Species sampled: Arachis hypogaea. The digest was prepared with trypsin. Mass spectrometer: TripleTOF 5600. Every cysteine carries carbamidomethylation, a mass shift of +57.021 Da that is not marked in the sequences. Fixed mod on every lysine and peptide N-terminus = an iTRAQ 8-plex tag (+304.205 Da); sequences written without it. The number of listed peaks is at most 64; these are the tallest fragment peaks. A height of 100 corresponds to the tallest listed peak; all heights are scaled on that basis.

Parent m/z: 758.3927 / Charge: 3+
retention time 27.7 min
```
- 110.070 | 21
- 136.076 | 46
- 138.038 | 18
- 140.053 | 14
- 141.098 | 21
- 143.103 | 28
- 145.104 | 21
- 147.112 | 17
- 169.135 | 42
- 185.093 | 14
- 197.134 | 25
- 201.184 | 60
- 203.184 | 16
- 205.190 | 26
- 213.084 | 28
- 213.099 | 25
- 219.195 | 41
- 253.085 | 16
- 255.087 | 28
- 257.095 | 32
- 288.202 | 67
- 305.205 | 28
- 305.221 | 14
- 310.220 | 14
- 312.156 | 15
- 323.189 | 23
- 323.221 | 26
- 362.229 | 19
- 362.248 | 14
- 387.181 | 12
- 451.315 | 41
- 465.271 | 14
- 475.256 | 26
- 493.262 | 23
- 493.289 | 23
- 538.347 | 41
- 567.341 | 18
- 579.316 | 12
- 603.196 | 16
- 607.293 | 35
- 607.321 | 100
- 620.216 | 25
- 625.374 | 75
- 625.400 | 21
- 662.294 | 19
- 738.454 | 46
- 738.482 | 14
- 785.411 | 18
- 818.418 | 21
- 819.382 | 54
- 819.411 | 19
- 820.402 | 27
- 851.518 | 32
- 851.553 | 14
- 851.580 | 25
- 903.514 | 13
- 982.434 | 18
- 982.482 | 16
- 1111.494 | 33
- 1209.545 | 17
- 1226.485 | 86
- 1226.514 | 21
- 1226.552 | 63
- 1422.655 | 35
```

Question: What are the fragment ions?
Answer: b3 607.321 | y3 625.374 | imm. Y 136.076 | y4 738.454 | y2 538.347 | y1 451.315 | b10 1422.655 | b7 1111.494 | b2-H2O 475.256 | int. PDYED 620.216 | b2 493.262 | b8 1226.514 | b5 819.411 | b1 362.229 | y11^2+ 785.411 | a2 465.271 | y5 851.553 | a3 579.316

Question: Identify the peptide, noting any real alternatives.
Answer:
* GMNPDYEDPVILSSK (confident)

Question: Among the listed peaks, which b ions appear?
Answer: b1, b2, b3, b5, b7, b8 and b10.

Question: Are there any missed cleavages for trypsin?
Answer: No.

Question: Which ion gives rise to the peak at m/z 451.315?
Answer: The m/z 451.315 peak is y1, meaning the last residue (K), charge 1+.

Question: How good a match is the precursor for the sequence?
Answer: By calculation the m/z is 758.4030, which means an error of -13.5 ppm.